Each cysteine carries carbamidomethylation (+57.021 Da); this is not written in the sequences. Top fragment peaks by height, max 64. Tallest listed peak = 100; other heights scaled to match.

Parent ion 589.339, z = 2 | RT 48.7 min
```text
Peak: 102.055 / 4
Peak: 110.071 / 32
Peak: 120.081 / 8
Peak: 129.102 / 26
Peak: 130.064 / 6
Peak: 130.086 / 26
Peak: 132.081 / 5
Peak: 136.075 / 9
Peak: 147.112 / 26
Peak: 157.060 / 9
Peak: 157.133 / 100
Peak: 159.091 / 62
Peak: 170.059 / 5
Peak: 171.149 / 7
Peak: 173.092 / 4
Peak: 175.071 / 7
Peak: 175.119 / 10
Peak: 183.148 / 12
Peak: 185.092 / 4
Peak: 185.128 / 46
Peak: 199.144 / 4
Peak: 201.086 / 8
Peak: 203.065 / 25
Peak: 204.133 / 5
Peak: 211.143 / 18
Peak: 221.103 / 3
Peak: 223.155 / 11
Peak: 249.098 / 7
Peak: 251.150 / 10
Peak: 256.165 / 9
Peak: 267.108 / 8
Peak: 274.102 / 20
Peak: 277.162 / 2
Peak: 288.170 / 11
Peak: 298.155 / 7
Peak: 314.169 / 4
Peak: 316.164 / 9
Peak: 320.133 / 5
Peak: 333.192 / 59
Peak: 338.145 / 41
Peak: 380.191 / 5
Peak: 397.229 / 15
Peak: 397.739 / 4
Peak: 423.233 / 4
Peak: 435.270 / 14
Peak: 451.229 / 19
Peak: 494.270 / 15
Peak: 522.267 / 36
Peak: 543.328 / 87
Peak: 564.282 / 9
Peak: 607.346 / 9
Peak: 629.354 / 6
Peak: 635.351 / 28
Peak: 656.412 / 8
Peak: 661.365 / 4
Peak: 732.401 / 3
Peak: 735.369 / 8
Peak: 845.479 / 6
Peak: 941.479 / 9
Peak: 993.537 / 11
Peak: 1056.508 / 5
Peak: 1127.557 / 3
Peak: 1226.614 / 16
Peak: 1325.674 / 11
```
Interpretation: AIAEHIPIWK, very high, 99%
Modifications: none | Chemical formula: C57H88N14O13 | Monoisotopic mass: 1176.6655 Da | Intensity explained: 73% | Bonds covered: 7 of 9 | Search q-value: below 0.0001 | Protein match: Pyruvate:ferredoxin (Flavodoxin) oxidoreductase (HMPREF9195_00206, A0AA87NRN2)
Matched peaks:
  102.06 imm(E)
  110.07 imm(H)
  129.10 y1-H2O
  130.09 y1-NH3
  147.11 y1
  157.13 a2
  159.09 imm(W)
  173.09 internal AE-CO
  183.15 internal IP-CO
  185.13 b2
  201.09 internal AE
  211.14 internal IP
  223.16 internal HI-CO
  249.10 internal EH-H2O
  251.15 internal HI
  256.17 b3
  267.11 internal EH
  314.17 internal IAE
  316.16 y2-NH3
  320.13 internal AEH-H2O
  333.19 y2
  338.15 internal AEH
  380.19 internal EHI
  451.23 internal IAEH
  494.27 a5
  522.27 b5
  543.33 y4
  635.35 b6
  656.41 y5
  732.40 b7
  845.48 b8

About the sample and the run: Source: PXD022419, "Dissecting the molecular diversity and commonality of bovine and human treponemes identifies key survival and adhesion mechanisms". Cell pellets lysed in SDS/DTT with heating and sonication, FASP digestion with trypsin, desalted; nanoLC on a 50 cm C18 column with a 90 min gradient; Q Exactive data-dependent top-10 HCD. The sample: material: cell pellet. Cleaved with trypsin. The peptides were measured on Q Exactive.